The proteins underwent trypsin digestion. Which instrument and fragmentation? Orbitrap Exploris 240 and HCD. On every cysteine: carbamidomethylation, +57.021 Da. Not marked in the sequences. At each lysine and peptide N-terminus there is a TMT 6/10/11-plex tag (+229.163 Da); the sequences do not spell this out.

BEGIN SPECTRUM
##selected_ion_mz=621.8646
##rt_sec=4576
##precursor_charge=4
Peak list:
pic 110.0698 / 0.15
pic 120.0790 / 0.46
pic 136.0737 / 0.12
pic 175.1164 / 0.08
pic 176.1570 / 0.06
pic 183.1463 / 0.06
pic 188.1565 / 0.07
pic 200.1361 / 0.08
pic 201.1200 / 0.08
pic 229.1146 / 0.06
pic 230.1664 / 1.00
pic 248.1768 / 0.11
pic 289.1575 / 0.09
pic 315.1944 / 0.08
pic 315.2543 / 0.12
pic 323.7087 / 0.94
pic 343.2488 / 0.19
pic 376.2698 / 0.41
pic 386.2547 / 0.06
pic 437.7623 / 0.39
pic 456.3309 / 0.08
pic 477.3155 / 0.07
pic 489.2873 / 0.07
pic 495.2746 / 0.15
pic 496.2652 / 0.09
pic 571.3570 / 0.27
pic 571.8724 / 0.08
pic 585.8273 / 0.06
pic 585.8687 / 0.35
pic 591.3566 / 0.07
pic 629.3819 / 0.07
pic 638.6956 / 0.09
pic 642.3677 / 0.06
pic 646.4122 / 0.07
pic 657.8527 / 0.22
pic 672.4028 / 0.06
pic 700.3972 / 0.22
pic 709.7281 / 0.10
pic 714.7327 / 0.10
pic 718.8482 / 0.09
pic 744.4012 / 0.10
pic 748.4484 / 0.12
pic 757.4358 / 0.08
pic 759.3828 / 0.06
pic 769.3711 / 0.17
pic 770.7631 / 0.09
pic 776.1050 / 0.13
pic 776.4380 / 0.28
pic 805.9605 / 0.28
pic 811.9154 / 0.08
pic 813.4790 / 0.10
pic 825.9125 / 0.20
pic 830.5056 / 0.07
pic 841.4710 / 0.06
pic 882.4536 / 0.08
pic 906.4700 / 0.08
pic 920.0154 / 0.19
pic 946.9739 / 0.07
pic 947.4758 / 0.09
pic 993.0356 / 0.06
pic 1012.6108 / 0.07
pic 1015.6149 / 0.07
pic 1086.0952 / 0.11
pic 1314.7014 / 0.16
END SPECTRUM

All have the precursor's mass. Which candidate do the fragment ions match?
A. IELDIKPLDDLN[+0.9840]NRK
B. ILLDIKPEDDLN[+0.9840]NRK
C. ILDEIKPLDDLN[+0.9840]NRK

(C)
b and y ions matched: 15 for A, 11 for B and 18 for C.

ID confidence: 99%
Peak assignments:
201.12 → internal LD-CO
229.11 → internal LD
230.17 → intact tag
315.19 → y3-NH3++
315.25 → a1
323.71 → y3++
343.25 → b1
376.27 → y1
437.76 → y5++
456.33 → b2
495.27 → y6++
571.36 → b3
585.87 → b6++
629.38 → y3-NH3
638.70 → y12+++
646.41 → y3
657.85 → y9++
672.40 → a4
700.40 → b4
714.73 → y14+++
744.40 → y4-NH3
748.45 → b9++
805.96 → b10++
813.48 → b5
920.02 → b12++
1314.70 → y9